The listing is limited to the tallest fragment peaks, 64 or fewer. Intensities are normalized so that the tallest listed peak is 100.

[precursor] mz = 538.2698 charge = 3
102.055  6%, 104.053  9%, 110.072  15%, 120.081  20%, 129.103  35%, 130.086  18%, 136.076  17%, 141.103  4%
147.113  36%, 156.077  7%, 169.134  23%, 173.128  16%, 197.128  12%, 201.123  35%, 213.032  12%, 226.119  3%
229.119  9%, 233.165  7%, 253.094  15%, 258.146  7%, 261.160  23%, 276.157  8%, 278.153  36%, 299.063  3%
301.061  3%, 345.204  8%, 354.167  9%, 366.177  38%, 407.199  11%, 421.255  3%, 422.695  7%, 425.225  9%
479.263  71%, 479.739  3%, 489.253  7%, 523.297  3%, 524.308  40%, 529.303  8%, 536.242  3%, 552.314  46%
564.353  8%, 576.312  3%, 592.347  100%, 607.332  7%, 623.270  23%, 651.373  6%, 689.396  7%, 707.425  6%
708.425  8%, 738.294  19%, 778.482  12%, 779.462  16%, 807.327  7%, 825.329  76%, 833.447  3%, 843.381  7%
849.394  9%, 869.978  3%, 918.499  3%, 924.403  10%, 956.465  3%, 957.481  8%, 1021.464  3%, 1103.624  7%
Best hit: DHLLIPVSN[Deamidated]SEMEK
Chance of being right: 0.99
Elemental formula: C69H113N17O25S
Calculated mass: 1611.7814 Da
Precursor mass error: +3.8 ppm
Explained intensity: 57%
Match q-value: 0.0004
Observed mass: 1611.788 Da
What each peak is:
| m/z | ion |
|---|---|
| 102.055 | E immonium |
| 104.053 | M immonium |
| 110.072 | H immonium |
| 129.103 | y1-H2O |
| 130.086 | y1-NH3 |
| 147.113 | y1 |
| 169.134 | internal PV-CO |
| 197.128 | internal PV |
| 253.094 | b2 |
| 258.146 | y2-H2O |
| 276.157 | y2 |
| 345.204 | b6++ |
| 366.177 | b3 |
| 407.199 | y3 |
| 479.263 | b4 |
| 536.242 | y4 |
| 564.353 | a5 |
| 592.347 | b5 |
| 623.270 | y5 |
| 689.396 | b6 |
| 738.294 | y6 |
| 807.327 | y7-H2O |
| 825.329 | y7 |
| 924.403 | y8 |
| 1021.464 | y9 |

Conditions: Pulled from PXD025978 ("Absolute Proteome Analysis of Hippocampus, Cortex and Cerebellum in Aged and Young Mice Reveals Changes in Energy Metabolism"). The sample derives from Mus musculus. Experimental condition: strain: C57BL/10J; extract: SDS lysate, MED FASP LysC and trypsin digest. Proteins were digested with trypsin. Instrument = Q Exactive HF; fragmentation = HCD.